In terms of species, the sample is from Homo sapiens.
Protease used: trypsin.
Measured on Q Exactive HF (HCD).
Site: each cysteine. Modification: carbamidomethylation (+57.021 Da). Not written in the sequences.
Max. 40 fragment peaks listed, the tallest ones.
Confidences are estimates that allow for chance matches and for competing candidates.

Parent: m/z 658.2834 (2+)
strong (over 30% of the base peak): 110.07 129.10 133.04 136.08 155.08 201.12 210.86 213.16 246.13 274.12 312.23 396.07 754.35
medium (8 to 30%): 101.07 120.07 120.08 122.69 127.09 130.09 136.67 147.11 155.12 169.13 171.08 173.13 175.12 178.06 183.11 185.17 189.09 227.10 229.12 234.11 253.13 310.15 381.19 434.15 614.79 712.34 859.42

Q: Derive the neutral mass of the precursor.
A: 1314.552 Da, i.e. (m/z − 1.00728) × 2.

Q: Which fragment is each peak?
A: immonium Q 101.07 | immonium H 110.07 | immonium F 120.08 | int GP-CO 127.09 | a1 133.04 | int GP 155.08 | int PE 227.10 | a2 246.13 | y2 253.13 | b2 274.12 | y3 310.15 | y4 381.19 | b3 434.15 | y7 754.35

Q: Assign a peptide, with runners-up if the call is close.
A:
  CLCQPEFAGPH - very high, 99%